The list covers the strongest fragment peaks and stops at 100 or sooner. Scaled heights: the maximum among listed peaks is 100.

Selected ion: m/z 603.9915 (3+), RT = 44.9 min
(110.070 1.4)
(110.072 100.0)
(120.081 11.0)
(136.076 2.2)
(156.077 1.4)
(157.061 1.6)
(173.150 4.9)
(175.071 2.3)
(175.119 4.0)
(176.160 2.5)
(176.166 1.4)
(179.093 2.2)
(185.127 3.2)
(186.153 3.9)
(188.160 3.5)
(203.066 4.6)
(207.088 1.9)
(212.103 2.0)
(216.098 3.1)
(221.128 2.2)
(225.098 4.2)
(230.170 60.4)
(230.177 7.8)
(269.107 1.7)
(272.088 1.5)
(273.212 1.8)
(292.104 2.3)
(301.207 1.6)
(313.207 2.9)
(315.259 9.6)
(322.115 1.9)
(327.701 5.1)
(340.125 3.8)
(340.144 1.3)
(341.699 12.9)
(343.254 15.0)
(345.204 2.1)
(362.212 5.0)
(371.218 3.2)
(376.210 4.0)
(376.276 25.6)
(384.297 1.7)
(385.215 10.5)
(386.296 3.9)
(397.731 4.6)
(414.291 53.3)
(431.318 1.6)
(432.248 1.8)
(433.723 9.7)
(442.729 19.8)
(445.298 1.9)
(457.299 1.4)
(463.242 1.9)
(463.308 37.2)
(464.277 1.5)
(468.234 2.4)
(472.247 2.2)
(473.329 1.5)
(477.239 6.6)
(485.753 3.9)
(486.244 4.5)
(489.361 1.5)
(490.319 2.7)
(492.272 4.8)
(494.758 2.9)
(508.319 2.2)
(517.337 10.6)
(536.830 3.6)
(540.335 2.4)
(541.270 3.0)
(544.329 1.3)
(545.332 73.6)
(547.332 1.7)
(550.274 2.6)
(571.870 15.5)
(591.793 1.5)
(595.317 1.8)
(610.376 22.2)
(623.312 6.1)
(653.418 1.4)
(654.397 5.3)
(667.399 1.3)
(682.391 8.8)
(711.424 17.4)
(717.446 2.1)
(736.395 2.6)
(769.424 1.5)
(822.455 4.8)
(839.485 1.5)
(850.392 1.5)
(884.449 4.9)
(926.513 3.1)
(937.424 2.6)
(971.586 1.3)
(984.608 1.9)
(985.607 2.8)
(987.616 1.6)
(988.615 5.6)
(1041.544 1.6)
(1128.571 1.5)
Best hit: (tmt)-IAMHSDSQTFSK(tmt)
Reliability: 0.99
Modified residues: a TMT 6/10/11-plex tag on the N-terminus and a TMT 6/10/11-plex tag on K12 | Precursor mass error: +1.7 ppm | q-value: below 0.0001 | Neutral mass: 1808.953 Da
Ion assignments:
mz,ion
110.07,Imm-H
120.08,Imm-F
175.07,internal SD-CO
203.07,internal SD
207.09,internal HS-H2O
216.10,internal SQ
225.10,internal HS
230.17,tag ion
269.11,internal MH
315.26,a1
322.12,internal HSD-H2O
340.13,internal HSD
340.14,internal AMH
341.70,b4++
343.25,b1
376.21,b5-H2O++
376.28,y1
385.22,b5++
386.30,a2
414.29,b2
433.72,b6-H2O++
442.73,b6++
445.30,y2-H2O
463.31,y2
477.24,b7-H2O++
486.24,b7++
517.34,a3
541.27,b8-H2O++
545.33,b3
550.27,b8++
591.79,b9-H2O++
610.38,y3
654.40,a4
682.39,b4
711.42,y4
769.42,b5
822.46,y5-NH3
839.49,y5
884.45,b6
926.51,y6
1041.54,y7
1128.57,y8

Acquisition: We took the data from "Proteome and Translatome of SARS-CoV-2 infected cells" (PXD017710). Species of origin: Homo sapiens. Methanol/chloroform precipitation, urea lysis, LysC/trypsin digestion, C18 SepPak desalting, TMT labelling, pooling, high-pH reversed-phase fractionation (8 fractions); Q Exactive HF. Sample conditions: run type: fraction series; material: cells; fraction: 7. The proteins were cleaved with trypsin. Setup: Q Exactive HF, HCD.